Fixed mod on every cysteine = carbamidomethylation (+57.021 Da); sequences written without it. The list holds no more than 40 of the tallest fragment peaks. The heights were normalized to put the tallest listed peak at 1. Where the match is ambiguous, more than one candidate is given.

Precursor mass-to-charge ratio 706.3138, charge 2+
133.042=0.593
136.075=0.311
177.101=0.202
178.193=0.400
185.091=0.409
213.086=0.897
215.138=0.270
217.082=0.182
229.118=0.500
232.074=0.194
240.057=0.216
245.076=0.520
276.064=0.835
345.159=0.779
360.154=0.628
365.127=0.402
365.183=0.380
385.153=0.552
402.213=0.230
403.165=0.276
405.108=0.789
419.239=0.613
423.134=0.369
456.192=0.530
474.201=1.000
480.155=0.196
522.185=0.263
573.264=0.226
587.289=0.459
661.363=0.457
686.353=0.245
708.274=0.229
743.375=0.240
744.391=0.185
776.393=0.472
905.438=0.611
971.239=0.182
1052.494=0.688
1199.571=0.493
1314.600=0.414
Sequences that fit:
1. EICALVGFCDEV: high
Matched intensity: 43%
Bonds covered: 6 of 11
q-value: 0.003
From protein: Prosaposin (PSAP, P07602)
Precursor neutral mass: 1410.613 Da
Order not fixed by the main ion series: E1-C3, C9-V12
Annotation:
m/z 133.042: immonium C(cam)
m/z 215.138: a2
m/z 229.118: y2-18
m/z 345.159: internal ICA
m/z 365.127: internal GFC
m/z 385.153: b3-18
m/z 403.165: b3
m/z 405.108: internal CDE
m/z 423.134: internal FCD
m/z 456.192: b4-18
m/z 474.201: b4
m/z 480.155: internal GFCD
m/z 522.185: y4
m/z 587.289: b5
m/z 686.353: b6
m/z 743.375: b7

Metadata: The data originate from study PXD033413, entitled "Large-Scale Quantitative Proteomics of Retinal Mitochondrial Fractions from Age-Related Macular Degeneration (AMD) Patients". Source species: Homo sapiens. Conditions of this sample: material: retinal pigment epithelium, organelle-enriched fraction; clinical group: no AMD (Minnesota Grading System stage 1). Enzyme: trypsin. Measured on Orbitrap Fusion Lumos.